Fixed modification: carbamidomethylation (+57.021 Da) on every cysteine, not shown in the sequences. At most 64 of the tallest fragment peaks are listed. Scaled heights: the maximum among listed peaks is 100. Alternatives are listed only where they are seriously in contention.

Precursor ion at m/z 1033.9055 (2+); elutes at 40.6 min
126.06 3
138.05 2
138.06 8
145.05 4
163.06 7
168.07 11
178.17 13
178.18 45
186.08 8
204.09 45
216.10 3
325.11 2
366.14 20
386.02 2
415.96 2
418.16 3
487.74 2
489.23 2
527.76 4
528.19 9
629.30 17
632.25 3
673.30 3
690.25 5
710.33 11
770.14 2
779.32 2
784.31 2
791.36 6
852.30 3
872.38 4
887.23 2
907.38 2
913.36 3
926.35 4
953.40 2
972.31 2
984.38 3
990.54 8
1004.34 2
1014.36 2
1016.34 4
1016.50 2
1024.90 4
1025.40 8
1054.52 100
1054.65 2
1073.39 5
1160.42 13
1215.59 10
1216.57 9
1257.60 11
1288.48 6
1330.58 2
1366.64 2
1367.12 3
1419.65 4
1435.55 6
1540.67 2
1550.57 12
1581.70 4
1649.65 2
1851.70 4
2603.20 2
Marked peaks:
y7	784.31
y8 +E	913.36
y9 +C	1073.39
y10 +S	1160.42
y11 +Q	1288.48
y12 +F	1435.55
y13 +D	1550.57
y14 +V	1649.65
y16 +SD	1851.70
y16^2	926.35
b2 +SQ	216.10
b4 +SD	418.16
b6 +VD	632.25
b7 +F	779.32
b8 +Q	907.38
y9-H2O^2	528.19
precursor-H2O^2	1024.90
precursor-NH3^2	1025.40
Sequence: SQSDVDFQSCESCSSSEK - 0.99
Modified residues: only the fixed ones
Error: +6.0 ppm
Measured neutral mass: 2065.796 Da
Residues whose order the peaks leave open: S1-Q2, S3-D4, S12-K18

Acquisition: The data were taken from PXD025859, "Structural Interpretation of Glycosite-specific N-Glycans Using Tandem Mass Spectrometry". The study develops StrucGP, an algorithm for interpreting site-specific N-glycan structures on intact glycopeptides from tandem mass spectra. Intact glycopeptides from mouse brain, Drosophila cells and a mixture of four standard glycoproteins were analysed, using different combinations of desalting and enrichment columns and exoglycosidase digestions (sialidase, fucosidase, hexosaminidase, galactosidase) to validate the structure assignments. Sample details: organism: Mus musculus; material: brain; treatment: fucosidase. Enzyme used for proteolysis: trypsin. Peptides were fragmented with HCD and the spectra were recorded on Orbitrap Fusion Lumos.